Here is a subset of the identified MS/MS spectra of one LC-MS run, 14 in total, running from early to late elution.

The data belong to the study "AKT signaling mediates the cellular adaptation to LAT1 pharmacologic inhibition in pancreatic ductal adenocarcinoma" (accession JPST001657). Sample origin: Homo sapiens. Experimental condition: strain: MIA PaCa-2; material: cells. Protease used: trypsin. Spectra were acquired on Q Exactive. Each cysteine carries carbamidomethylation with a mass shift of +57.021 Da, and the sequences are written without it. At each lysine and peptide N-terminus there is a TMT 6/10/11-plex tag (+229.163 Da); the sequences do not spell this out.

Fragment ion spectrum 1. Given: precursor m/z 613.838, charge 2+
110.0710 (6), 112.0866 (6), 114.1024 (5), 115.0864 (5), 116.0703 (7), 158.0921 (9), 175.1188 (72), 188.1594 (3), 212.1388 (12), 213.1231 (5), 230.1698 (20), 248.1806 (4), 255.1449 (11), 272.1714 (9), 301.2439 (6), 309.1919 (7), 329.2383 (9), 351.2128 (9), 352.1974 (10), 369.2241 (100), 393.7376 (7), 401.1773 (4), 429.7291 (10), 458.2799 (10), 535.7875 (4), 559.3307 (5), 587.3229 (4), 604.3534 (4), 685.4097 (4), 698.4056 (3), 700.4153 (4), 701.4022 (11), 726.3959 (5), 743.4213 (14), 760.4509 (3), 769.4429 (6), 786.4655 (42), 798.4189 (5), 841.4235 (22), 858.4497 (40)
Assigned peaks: 175.1188 is y(1) +R | 272.1714 is y(2) +P | 369.2241 is y(3) +P | 329.2383 is b(1) +V | 458.2799 is b(2) +E | 587.3229 is b(3) +E | 743.4213 is b(4) +R | 858.4497 is b(5) +D | 429.7291 is b(5)++ | 158.0921 is y(1)-NH3 | 255.1449 is y(2)-NH3 | 351.2128 is y(3)-H2O | 352.1974 is y(3)-NH3 | 726.3959 is b(4)-NH3 | 841.4235 is b(5)-NH3 | 301.2439 is a(1) | 559.3307 is a(3) | 401.1773 is int(ERD) | 112.0866 is Imm-R-NH3 | 230.1698 is intact tag
Top candidate: VEERDPPR (prob. 99%)
Monoisotopic mass: 1225.6618 Da
From protein: Eukaryotic translation initiation factor 3 subunit A (EIF3A, Q14152)
Order not fixed by the main ion series: none

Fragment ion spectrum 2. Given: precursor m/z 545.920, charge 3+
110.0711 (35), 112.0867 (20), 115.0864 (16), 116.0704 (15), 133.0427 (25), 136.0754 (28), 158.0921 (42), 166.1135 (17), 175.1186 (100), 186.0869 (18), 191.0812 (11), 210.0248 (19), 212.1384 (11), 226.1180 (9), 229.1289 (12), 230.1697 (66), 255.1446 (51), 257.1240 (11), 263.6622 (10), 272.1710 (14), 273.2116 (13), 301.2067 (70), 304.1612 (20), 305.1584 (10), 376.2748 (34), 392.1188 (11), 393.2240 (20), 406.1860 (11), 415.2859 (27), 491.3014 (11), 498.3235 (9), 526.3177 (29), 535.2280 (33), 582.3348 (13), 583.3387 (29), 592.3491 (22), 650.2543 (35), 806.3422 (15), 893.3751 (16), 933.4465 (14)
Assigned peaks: 175.1186 is y(1) +R | 406.1860 is y(3) +CA | 535.2280 is y(4) +E | 650.2543 is y(5) +D | 806.3422 is y(7) +GV | 893.3751 is y(8) +S | 301.2067 is b(1) +A | 526.3177 is b(3) +PQ | 583.3387 is b(4) +G | 158.0921 is y(1)-NH3 | 229.1289 is y(2)-NH3 | 273.2116 is a(1) | 498.3235 is a(3) | 186.0869 is int(QG) | 226.1180 is int(PQ) | 112.0867 is Imm-R-NH3 | 133.0427 is Imm-C(cam) | 230.1697 is intact tag
Top candidate: APQGCSGVDECAR (prob. 99%)
Monoisotopic mass: 1634.7344 Da
From protein: Pre-B-cell leukemia transcription factor-interacting protein 1 (PBXIP1, Q96AQ6)
Order not fixed by the main ion series: P2-Q3, G7-V8, C11-A12

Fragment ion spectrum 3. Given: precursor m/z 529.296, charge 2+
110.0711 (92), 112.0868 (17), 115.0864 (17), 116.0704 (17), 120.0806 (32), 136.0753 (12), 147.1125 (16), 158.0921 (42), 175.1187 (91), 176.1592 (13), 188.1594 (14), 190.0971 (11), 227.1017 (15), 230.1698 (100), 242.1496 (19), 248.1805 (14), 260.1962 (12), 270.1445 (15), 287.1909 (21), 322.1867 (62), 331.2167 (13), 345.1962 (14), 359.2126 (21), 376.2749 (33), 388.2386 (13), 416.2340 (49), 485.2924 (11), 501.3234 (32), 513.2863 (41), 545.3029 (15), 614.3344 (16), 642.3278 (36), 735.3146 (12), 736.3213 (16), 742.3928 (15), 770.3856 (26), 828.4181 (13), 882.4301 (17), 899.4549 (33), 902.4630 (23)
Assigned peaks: 175.1187 is y(1) +R | 545.3029 is y(4) +EQL | 287.1909 is b(1) +G | 513.2863 is b(3) +PE | 642.3278 is b(4) +E | 770.3856 is b(5) +Q | 158.0921 is y(1)-NH3 | 485.2924 is a(3) | 614.3344 is a(4) | 742.3928 is a(5) | 112.0868 is Imm-R-NH3 | 230.1698 is intact tag
Top candidate: GPEEQLR (prob. 98%)
Monoisotopic mass: 1056.5767 Da
From protein: Protein N-terminal asparagine amidohydrolase (NTAN1, Q96AB6)
Order not fixed by the main ion series: P2-E3

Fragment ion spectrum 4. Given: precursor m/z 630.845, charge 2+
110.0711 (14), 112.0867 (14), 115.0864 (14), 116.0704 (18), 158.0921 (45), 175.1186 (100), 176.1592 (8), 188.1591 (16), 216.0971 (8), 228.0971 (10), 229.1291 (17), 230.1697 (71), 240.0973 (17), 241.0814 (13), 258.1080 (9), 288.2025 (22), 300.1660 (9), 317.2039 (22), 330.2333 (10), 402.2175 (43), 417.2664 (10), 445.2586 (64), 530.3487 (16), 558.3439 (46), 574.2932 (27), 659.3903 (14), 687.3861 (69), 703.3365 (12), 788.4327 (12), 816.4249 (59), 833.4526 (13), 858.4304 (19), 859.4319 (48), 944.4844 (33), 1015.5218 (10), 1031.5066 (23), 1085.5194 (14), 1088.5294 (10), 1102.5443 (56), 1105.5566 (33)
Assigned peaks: 175.1186 is y(1) +R | 574.2932 is y(5) | 703.3365 is y(6) +E | 317.2039 is b(1) +S | 445.2586 is b(2) +Q | 558.3439 is b(3) +L | 687.3861 is b(4) +E | 816.4249 is b(5) +E | 944.4844 is b(6) +Q | 1015.5218 is b(7) +A | 158.0921 is y(1)-NH3 | 229.1291 is y(2)-NH3 | 300.1660 is y(3)-NH3 | 417.2664 is a(2) | 530.3487 is a(3) | 659.3903 is a(4) | 788.4327 is a(5) | 240.0973 is int(EQ-H2O) | 258.1080 is int(EQ) | 112.0867 is Imm-R-NH3 | 230.1697 is intact tag
Top candidate: SQLEEQAAR (prob. 90%)
Monoisotopic mass: 1259.6673 Da
From protein: Keratin, type II cytoskeletal 80 (KRT80, Q6KB66)
Order not fixed by the main ion series: none

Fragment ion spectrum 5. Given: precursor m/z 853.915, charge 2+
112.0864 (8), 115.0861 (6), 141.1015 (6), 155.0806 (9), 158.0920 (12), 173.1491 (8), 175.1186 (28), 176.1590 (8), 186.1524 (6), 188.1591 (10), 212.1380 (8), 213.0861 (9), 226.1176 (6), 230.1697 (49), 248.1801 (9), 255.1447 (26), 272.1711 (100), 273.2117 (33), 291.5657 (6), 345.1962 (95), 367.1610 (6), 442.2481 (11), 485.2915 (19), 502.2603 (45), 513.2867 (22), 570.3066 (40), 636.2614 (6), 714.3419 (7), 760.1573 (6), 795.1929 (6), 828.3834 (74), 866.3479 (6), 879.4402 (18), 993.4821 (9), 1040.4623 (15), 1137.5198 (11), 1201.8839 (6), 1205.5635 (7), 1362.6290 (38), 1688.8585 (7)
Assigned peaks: 175.1186 is y(1) +R | 272.1711 is y(2) +P | 502.2603 is y(4) +TE | 714.3419 is y(6) +PD | 828.3834 is y(8) +GG | 1040.4623 is y(10) +PD | 1137.5198 is y(11) +P | 1362.6290 is y(14) +PAG | 345.1962 is b(1) +D | 442.2481 is b(2) +P | 513.2867 is b(3) +A | 570.3066 is b(4) +G | 879.4402 is b(7) +PPD | 993.4821 is b(9) +GG | 1205.5635 is b(11) +PD | 158.0920 is y(1)-NH3 | 255.1447 is y(2)-NH3 | 485.2915 is a(3) | 155.0806 is int(GP) | 213.0861 is int(PD) | 226.1176 is int(PAG) | 367.1610 is int(GPPD) | 112.0864 is Imm-R-NH3 | 230.1697 is intact tag
Top candidate: DPAGPPDGGPDTEPR (prob. 99%)
Monoisotopic mass: 1705.8110 Da
From protein: Solute carrier family 38 member 10 (SLC38A10, Q9HBR0)
Order not fixed by the main ion series: P6-D7, P10-D11, T12-E13

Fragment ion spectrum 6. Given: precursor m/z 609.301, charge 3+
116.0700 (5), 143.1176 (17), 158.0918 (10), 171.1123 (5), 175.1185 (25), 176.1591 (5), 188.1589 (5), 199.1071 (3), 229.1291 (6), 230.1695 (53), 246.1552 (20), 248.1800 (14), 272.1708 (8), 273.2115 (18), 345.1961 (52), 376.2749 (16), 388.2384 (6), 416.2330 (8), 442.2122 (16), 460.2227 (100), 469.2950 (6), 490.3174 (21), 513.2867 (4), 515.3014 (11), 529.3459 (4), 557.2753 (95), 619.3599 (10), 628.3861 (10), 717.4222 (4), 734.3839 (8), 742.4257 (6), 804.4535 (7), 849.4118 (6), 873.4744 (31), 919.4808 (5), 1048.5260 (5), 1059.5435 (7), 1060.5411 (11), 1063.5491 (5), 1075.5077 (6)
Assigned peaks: 376.2749 is y(1) +K | 490.3174 is y(2) +N | 619.3599 is y(3) +E | 734.3839 is y(4) +D | 849.4118 is y(5) +D | 1075.5077 is y(7) +PE | 345.1961 is b(1) +D | 460.2227 is b(2) +D | 557.2753 is b(3) +P | 442.2122 is b(2)-H2O | 230.1695 is intact tag
Top candidate: DDPPPPEDDENK (prob. 99%)
Monoisotopic mass: 1824.8783 Da
From protein: S-phase kinase-associated protein 1 (SKP1, P63208)
Order not fixed by the main ion series: P6-E7

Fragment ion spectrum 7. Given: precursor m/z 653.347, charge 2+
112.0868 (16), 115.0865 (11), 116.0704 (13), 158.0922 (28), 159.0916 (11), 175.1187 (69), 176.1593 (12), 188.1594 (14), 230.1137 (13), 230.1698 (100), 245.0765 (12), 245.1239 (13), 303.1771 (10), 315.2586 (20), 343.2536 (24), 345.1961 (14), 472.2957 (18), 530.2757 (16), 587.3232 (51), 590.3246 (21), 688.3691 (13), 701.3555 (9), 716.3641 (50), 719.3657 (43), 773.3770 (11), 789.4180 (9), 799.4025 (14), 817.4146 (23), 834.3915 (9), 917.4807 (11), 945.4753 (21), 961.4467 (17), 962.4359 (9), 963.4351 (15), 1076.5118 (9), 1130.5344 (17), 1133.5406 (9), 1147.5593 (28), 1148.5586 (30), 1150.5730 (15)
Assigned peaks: 175.1187 is y(1) +R | 590.3246 is y(5) | 719.3657 is y(6) +E | 834.3915 is y(7) +D | 963.4351 is y(8) +E | 343.2536 is b(1) +I | 472.2957 is b(2) +E | 587.3232 is b(3) +D | 716.3641 is b(4) +E | 817.4146 is b(5) +T | 945.4753 is b(6) +Q | 158.0922 is y(1)-NH3 | 245.1239 is y(2)-NH3 | 701.3555 is y(6)-H2O | 799.4025 is b(5)-H2O | 315.2586 is a(1) | 688.3691 is a(4) | 789.4180 is a(5) | 917.4807 is a(6) | 230.1137 is int(TQ) | 245.0765 is int(ED) | 112.0868 is Imm-R-NH3 | 230.1698 is intact tag
Top candidate: IEDETQVSR (prob. 99%)
Monoisotopic mass: 1304.6775 Da
From protein: Mediator of RNA polymerase II transcription subunit 22 (MED22, Q15528)
Order not fixed by the main ion series: V7-S8

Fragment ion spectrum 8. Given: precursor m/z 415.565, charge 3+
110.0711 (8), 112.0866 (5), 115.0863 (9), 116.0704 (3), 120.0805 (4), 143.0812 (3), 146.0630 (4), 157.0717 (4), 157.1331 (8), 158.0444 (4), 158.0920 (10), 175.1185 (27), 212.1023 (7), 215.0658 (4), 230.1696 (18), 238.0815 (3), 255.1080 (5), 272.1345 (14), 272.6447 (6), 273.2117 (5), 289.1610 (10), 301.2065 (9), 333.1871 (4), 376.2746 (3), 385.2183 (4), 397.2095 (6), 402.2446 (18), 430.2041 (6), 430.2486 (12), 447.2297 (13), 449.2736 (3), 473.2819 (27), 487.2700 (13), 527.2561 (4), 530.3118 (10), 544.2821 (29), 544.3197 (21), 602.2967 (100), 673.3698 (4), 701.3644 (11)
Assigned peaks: 175.1185 is y(1) +R | 289.1610 is y(2) +N | 402.2446 is y(3) +L | 473.2819 is y(4) +A | 544.3197 is y(5) +A | 301.2065 is b(1) +A | 430.2486 is b(2) +E | 487.2700 is b(3) +G | 602.2967 is b(4) +D | 701.3644 is b(5) +V | 158.0920 is y(1)-NH3 | 272.1345 is y(2)-NH3 | 385.2183 is y(3)-NH3 | 273.2117 is a(1) | 673.3698 is a(5) | 115.0863 is int(AA-CO) | 143.0812 is int(AA) | 112.0866 is Imm-R-NH3 | 230.1696 is intact tag
Top candidate: AEGDVAALNR (prob. 99%)
Monoisotopic mass: 1243.6724 Da
From protein: Tropomyosin alpha-4 chain (TPM4, P67936)
Order not fixed by the main ion series: none

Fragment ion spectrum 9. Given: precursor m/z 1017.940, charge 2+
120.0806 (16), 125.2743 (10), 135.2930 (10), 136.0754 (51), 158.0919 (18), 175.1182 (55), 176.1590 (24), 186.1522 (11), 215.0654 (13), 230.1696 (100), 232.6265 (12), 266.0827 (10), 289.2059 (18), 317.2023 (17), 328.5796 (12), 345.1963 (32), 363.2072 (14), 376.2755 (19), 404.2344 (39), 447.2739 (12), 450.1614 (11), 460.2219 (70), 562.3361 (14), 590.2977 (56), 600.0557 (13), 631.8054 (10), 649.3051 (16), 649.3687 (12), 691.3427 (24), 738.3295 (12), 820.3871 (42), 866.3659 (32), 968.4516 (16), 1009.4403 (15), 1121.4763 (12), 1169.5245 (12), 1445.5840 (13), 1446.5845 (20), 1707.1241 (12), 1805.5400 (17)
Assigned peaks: 175.1182 is y(1) +R | 866.3659 is y(7) | 1445.5840 is y(12) | 317.2023 is b(1) +S | 404.2344 is b(2) +S | 590.2977 is b(4) +AD | 691.3427 is b(5) +T | 820.3871 is b(6) +E | 1169.5245 is b(9) +FSD | 158.0919 is y(1)-NH3 | 289.2059 is a(1) | 447.2739 is a(3) | 120.0806 is Imm-F | 230.1696 is intact tag | 1446.5845 is y(12) M+1
Top candidate: SSADTEFSDECTTAER (prob. 90%)
Monoisotopic mass: 2033.8687 Da
From protein: 3'-5' RNA helicase YTHDC2 (YTHDC2, Q9H6S0)
Order not fixed by the main ion series: A3-D4, F7-D9, E10-E15

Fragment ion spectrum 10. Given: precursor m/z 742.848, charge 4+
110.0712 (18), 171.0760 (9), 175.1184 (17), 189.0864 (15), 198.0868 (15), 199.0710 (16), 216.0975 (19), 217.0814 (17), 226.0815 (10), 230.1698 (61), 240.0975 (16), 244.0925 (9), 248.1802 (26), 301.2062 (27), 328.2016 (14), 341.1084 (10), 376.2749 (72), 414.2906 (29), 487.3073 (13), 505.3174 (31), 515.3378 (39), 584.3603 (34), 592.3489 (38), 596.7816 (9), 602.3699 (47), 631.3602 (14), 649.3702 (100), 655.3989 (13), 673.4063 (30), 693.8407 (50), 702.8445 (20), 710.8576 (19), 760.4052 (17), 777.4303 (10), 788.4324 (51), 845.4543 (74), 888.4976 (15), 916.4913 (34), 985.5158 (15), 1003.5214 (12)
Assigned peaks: 376.2749 is y(1) +K | 505.3174 is y(2) +E | 592.3489 is y(3) +S | 649.3702 is y(4) +G | 777.4303 is y(5) +Q | 301.2062 is b(1) +A | 414.2906 is b(2) +L | 515.3378 is b(3) +T | 602.3699 is b(4) +S | 673.4063 is b(5) +A | 788.4324 is b(6) +D | 845.4543 is b(7) +G | 916.4913 is b(8) +A | 1003.5214 is b(9) +S | 487.3073 is y(2)-H2O | 631.3602 is y(4)-H2O | 760.4052 is y(5)-NH3 | 584.3603 is b(4)-H2O | 655.3989 is b(5)-H2O | 985.5158 is b(9)-H2O | 888.4976 is a(8) | 171.0760 is int(TS-H2O) | 189.0864 is int(TS) | 198.0868 is int(QS-H2O) | 199.0710 is int(SE-H2O) | 216.0975 is int(QS) | 217.0814 is int(SE) | 244.0925 is int(ADG) | 230.1698 is intact tag
Top candidate: ALTSADGASEEQSQNDEDNQGSEK (prob. 99%)
Monoisotopic mass: 2967.3583 Da
From protein: Small ribosomal subunit protein mS27 (MRPS27, Q92552)
Order not fixed by the main ion series: E10-N19

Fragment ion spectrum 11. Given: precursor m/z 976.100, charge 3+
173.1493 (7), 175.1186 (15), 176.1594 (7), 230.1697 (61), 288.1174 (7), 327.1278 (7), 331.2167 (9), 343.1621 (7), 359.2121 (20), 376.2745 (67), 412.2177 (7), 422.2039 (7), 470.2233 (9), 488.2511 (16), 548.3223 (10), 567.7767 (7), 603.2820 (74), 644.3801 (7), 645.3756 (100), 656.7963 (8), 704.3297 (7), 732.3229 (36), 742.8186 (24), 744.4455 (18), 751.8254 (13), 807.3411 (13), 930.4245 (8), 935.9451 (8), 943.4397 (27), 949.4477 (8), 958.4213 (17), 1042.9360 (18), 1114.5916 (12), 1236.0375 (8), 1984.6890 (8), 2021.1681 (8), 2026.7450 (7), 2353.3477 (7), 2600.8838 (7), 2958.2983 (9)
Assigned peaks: 376.2745 is y(1) +K | 548.3223 is y(3) +GD | 645.3756 is y(4) +P | 744.4455 is y(5) +V | 1114.5916 is y(9) | 359.2121 is b(1) +E | 488.2511 is b(2) +E | 603.2820 is b(3) +D | 732.3229 is b(4) +E | 958.4213 is b(6) +PE | 935.9451 is y(16)-H3PO4++ | 656.7963 is b(9)-H3PO4++ | 742.8186 is b(11)-H3PO4++ | 807.3411 is b(12)-H3PO4++ | 1042.9360 is b(17)-H3PO4++ | 331.2167 is a(1) | 704.3297 is a(4) | 930.4245 is a(6) | 943.4397 is parent-H3PO4+++ | 343.1621 is int(TPGS) | 470.2233 is int(PGSEV) | 230.1697 is intact tag
Top candidate: EEDEPEERS(ph)GDETPGSEVPGDK (prob. 95%)
Monoisotopic mass: 2925.2806 Da
From protein: Heterogeneous nuclear ribonucleoprotein U-like protein 2 (HNRNPUL2, Q1KMD3)
Order not fixed by the main ion series: P5-E6, E7-T13, P14-E17, G20-D21

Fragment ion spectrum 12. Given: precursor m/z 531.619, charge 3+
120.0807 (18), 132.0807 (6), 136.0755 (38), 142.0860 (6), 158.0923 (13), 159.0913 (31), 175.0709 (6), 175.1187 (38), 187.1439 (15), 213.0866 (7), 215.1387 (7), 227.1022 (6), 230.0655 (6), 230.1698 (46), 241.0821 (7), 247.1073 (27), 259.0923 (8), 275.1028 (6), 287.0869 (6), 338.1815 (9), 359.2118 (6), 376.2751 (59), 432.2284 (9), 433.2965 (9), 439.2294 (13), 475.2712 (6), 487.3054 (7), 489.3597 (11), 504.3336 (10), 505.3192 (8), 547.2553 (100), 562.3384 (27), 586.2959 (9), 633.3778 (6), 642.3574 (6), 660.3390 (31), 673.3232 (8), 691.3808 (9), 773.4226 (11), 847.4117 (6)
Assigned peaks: 376.2751 is y(1) +K | 505.3192 is y(2) +E | 562.3384 is y(3) +G | 691.3808 is y(4) +E | 432.2284 is b(2) +SD | 547.2553 is b(3) +D | 660.3390 is b(4) +I | 773.4226 is b(5) +L | 487.3054 is y(2)-H2O | 230.1698 is intact tag
Top candidate: SDDILEEGEK (prob. 99%)
Monoisotopic mass: 1591.8347 Da
From protein: tRNA (guanine(27)-N(2))-dimethyltransferase (TRMT1L, Q7Z2T5)
Order not fixed by the main ion series: S1-D2

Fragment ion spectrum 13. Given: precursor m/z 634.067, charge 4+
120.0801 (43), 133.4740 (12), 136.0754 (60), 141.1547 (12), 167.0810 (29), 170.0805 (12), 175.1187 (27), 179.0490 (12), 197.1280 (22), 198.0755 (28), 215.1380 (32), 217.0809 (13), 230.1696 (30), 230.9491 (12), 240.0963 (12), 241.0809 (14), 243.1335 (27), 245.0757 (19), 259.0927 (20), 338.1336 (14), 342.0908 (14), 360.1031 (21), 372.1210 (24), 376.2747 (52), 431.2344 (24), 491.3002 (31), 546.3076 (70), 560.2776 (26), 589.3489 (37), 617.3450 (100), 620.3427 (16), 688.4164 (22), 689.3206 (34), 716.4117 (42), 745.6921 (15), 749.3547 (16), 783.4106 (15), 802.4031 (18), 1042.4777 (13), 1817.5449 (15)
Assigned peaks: 175.1187 is y(1) +R | 431.2344 is y(3) +QQ | 560.2776 is y(4) +E | 689.3206 is y(5) +E | 802.4031 is y(6) +L | 546.3076 is b(4) | 617.3450 is b(5) +A | 716.4117 is b(6) +V | 1042.4777 is y(8)-H2O | 589.3489 is a(5) | 688.4164 is a(6) | 342.0908 is int(DED-H2O) | 360.1031 is int(DED) | 230.1696 is intact tag
Top candidate: TASGAVDEDALTLEELEEQQR (prob. 90%)
Monoisotopic mass: 2532.2394 Da
From protein: Zinc finger CCHC domain-containing protein 8 (ZCCHC8, Q6NZY4)
Order not fixed by the main ion series: T1-G4, D7-E15

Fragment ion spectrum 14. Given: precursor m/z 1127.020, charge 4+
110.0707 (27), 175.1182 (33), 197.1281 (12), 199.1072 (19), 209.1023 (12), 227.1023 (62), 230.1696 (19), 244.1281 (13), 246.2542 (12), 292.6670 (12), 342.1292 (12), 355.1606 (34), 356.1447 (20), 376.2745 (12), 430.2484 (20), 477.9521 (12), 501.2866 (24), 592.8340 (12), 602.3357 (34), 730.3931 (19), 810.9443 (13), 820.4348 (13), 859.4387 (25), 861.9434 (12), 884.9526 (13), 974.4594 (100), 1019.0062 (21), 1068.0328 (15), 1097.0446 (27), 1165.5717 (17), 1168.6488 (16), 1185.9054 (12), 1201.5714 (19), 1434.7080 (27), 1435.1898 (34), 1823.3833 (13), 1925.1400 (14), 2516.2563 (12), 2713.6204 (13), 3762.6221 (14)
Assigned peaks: 175.1182 is y(1) +R | 1168.6488 is y(10) | 820.4348 is y(14)++ | 884.9526 is y(15)++ +E | 430.2484 is b(2) +EA | 501.2866 is b(3) +A | 602.3357 is b(4) +T | 730.3931 is b(5) +Q | 859.4387 is b(6) +E | 974.4594 is b(7) +D | 197.1281 is int(PV) | 199.1072 is int(PE-CO) | 209.1023 is int(AH) | 227.1023 is int(PE) | 244.1281 is int(AAT) | 342.1292 is int(EDP) | 355.1606 is int(PEQ) | 110.0707 is Imm-H | 230.1696 is intact tag
Top candidate: EAATQEDPEQLPELEAHGVS(ph)ES(ph)EGEERPVAEEEILLR (prob. 90%)
Monoisotopic mass: 4504.0411 Da
From protein: U3 small nucleolar RNA-associated protein 14 homolog A (UTP14A, Q9BVJ6)
Order not fixed by the main ion series: E1-A2, P8-S22, G24-R27, P28-L36